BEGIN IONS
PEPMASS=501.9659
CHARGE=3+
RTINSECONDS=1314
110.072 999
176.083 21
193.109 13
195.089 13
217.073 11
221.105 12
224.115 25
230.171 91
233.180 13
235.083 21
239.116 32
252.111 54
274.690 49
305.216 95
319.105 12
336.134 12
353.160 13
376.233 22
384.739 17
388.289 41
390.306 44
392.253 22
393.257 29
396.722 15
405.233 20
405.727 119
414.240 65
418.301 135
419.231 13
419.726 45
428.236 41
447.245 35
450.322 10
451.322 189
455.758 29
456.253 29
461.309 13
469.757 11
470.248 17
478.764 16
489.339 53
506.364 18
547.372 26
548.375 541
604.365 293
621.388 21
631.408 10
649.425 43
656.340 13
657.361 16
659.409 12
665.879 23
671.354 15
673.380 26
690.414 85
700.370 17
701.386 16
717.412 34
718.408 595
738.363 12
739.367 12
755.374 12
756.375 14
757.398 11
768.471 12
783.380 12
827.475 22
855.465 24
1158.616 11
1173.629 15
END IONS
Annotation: {"451.32": "y1", "548.38": "y2", "274.69": "y2++", "649.43": "y3", "418.30": "b1", "489.34": "b2", "604.37": "b3", "718.41": "b4", "855.47": "b5", "428.24": "b5++", "478.76": "b6++", "631.41": "y3-H2O", "768.47": "y4-H2O", "384.74": "y4-H2O++", "701.39": "b4-NH3", "419.23": "b5-H2O++", "419.73": "b5-NH3++", "469.76": "b6-H2O++", "470.25": "b6-NH3++", "390.31": "a1", "690.41": "a4", "827.48": "a5", "221.11": "internal HT-H2O", "224.12": "internal NH-CO", "239.12": "internal HT", "252.11": "internal NH", "353.16": "internal NHT", "110.07": "imm. H", "305.22": "intact tag"}
Top hit: (tmtpro)-IADNHTPK(tmtpro) (firm)
Modified residues: a TMTpro tag on the N-terminus and a TMTpro tag on K8
Molecular formula: C54[13C]14H112N14[15N]4O19
Intensity explained: 78%
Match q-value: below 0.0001
Source protein: Small ubiquitin-related modifier 1 (Sumo1, P63166)
Organism: Mus musculus
Neutral mass: 1502.876 Da
Residues whose order the peaks leave open: none

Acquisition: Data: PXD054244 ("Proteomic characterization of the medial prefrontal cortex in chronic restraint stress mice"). This one is from Mus musculus. Experimental condition: material: medial prefrontal cortex. The peptides come from proteins digested with trypsin. The measurements were made on Orbitrap Fusion Lumos.